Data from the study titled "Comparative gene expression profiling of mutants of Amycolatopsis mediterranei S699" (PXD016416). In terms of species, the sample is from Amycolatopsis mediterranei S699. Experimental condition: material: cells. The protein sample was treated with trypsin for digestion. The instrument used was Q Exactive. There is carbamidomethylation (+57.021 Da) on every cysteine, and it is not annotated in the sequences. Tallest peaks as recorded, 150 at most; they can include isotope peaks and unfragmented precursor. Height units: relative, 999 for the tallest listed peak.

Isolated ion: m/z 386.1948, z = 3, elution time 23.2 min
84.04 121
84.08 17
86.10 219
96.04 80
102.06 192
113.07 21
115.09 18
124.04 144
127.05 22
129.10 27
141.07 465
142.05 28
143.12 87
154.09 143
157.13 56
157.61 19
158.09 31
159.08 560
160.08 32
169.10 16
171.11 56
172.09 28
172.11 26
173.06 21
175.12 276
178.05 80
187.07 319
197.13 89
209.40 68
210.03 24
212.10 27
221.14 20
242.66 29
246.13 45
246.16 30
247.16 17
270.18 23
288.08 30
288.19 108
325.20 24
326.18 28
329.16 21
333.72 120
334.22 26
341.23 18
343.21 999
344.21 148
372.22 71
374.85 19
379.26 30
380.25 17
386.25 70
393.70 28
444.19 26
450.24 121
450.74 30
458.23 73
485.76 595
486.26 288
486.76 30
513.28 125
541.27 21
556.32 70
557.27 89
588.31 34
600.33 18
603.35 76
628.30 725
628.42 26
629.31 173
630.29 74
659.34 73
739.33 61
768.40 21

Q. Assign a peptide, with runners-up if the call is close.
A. GEALRGDDPAR - 99%

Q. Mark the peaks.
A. 84.04 immonium E-H2O | 86.10 immonium L/I | 102.06 immonium E | 158.09 y1-NH3 | 159.08 a2 | 160.08 a2 13C | 169.10 int. PA | 172.11 y3²⁺ | 173.06 int. GD | 175.12 y1 | 187.07 b2 | 246.16 y2 | 288.08 int. GDD | 325.20 y3-H2O | 326.18 y3-NH3 | 329.16 int. RGD | 341.23 int. ALR | 343.21 y3 | 344.21 y3 13C | 393.70 y7²⁺ | 444.19 int. RGDD | 450.24 y8²⁺ | 458.23 y4 | 485.76 y9²⁺ | 486.26 y9²⁺ 13C | 486.76 y9²⁺ 13C2 | 541.27 y10-H2O²⁺ | 630.29 y6

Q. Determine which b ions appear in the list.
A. b2.